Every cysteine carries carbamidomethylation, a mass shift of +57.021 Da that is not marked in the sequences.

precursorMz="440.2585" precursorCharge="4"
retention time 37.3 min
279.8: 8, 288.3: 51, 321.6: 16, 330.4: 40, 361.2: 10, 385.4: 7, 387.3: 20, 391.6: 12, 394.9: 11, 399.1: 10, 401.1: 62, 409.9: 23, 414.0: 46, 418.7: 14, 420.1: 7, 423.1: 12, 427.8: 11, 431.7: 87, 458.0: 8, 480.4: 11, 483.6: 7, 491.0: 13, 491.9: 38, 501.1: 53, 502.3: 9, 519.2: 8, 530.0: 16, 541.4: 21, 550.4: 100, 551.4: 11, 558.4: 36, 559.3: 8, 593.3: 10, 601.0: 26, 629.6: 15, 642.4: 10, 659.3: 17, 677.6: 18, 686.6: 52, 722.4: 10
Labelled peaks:
288.3: y2 +LR
387.3: y3 +V
558.4: y5 +GN
279.8: y5^2+
659.3: y6 +T
330.4: y6^2+
501.1: b9^2+
550.4: b10^2+ +V
601.0: b11^2+ +T
629.6: b12^2+ +G
420.1: b12^3+
686.6: b13^2+ +N
642.4: y6-NH3
491.9: b9-H2O^2+
677.6: b13-H2O^2+
401.1: b11^3+ or b7^2+
559.3: y5 iso1
Best hit: IREGKDTISVTGNVLR [0.99]
Molecular formula: C74H132N24O25; Monoisotopic mass: 1756.9795 Da; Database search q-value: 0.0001

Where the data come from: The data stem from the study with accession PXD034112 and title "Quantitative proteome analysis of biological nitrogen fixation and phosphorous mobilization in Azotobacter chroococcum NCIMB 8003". Experimental condition: organism: Azotobacter chroococcum; strain: NCIMB 8003; material: cells. Proteolysis: trypsin. Instrument and fragmentation method: Orbitrap Fusion, CID. Fragment masses are of low resolution, good to about 0.5 m/z.